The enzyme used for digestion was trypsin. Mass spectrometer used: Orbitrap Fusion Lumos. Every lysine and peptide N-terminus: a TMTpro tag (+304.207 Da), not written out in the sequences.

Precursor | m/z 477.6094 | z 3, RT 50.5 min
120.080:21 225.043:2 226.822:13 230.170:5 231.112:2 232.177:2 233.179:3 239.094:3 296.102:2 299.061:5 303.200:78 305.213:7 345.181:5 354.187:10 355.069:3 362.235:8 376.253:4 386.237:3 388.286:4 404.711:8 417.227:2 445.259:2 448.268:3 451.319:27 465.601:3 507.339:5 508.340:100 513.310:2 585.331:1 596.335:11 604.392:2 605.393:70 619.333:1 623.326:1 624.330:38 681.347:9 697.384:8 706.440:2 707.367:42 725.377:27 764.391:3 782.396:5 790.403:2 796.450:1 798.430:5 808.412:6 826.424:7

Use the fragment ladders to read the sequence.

Taking the precursor at m/z 477.6094 with its charge of 3+, we get a neutral mass of 1429.806 Da.

y ions read from the C-terminal end; the starting point is water plus a proton (19.018):
y1 451.319: +432.301 = K(+304.21)
y2 508.340: +57.021 = G
y3 605.393: +97.053 = P
y4 706.440: +101.047 = T
The last y ion falls 724.37 short of MH+, which corresponds to a gap (residues unknown)

Reading from the N-terminal end, the b series starts at a proton (1.007):
b1 362.235: +361.228 = G with the terminal +304.21
b3 624.330: +262.095 = a gap that fits D + F, or M + M (order open)
b4 725.377: +101.047 = T
b5 826.424: +101.047 = T
Taking water and the last b ion from MH+ leaves 586.38 = a gap (residues unknown)

The steps fix G<gap 262.095>TTPGK, where a mass stands for residues that they leave open.

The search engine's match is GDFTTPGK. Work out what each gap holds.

The gap of 262.095 is DF, calculated 262.095.
The peptide's calculated mass is 1429.806 Da.

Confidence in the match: 99%
What each peak is:
mz,ion
120.080,immonium F
303.200,y3++
305.213,tag ion
362.235,b1+
451.319,y1+
508.340,y2+
596.335,a3+
605.393,y3+
624.330,b3+
697.384,a4+
706.440,y4+
707.367,b4-H2O+
725.377,b4+
798.430,a5+
808.412,b5-H2O+
826.424,b5+